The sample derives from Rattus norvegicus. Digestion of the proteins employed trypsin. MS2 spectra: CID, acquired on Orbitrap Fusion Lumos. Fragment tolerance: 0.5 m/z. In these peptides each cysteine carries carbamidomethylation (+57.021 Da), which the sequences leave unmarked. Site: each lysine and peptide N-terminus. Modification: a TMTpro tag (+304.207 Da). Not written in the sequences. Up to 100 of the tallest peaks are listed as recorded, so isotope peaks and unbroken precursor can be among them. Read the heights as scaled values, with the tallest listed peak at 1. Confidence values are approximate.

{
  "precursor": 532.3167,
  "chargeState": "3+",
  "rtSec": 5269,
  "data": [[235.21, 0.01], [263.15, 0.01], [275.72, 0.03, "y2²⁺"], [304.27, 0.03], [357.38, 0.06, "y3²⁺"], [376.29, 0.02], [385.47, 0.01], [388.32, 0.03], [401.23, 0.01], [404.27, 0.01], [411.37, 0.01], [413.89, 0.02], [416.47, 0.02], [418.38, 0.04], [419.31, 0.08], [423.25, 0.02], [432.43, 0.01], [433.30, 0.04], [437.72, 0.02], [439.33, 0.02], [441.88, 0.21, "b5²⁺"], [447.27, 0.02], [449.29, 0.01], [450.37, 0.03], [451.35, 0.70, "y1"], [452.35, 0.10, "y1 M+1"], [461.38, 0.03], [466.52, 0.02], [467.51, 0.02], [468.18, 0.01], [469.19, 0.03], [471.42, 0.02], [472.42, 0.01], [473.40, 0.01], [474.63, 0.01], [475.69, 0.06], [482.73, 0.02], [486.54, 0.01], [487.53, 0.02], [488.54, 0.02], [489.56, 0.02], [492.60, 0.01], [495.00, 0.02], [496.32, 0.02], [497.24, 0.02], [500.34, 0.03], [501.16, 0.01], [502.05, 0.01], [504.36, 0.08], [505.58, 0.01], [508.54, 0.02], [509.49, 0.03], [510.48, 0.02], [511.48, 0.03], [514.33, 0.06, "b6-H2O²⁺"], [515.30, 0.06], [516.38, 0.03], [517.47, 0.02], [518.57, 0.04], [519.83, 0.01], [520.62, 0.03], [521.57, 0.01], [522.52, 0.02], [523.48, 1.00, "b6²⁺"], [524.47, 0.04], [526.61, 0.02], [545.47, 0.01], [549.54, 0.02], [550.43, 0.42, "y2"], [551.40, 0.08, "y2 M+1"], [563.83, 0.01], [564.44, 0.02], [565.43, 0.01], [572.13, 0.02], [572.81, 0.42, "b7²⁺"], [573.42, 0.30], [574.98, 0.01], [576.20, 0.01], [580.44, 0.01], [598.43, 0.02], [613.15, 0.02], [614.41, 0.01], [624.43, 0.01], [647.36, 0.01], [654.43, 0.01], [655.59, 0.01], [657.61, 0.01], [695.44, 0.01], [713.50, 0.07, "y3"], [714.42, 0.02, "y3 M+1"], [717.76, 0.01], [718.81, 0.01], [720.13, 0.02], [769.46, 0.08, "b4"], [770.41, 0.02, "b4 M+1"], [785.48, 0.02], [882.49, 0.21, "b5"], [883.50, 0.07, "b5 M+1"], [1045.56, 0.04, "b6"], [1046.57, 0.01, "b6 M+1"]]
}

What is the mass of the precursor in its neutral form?
It is 1593.928 Da, since (m/z − 1.00728) × 3 gives that value.

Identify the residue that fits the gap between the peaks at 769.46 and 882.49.
A residue mass of 113.08, that of leucine or isoleucine (L/I), matches the observed gap of 113.03.

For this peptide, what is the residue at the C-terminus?
The residue is lysine (K).

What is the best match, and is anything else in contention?
SYVDLYVK, probability 99%

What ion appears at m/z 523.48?
m/z 523.48 is assigned as b6²⁺, that is, the first 6 residues (SYVDLY), charge 2+.

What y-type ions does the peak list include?
y1, y2 and y3.

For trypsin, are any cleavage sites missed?
None.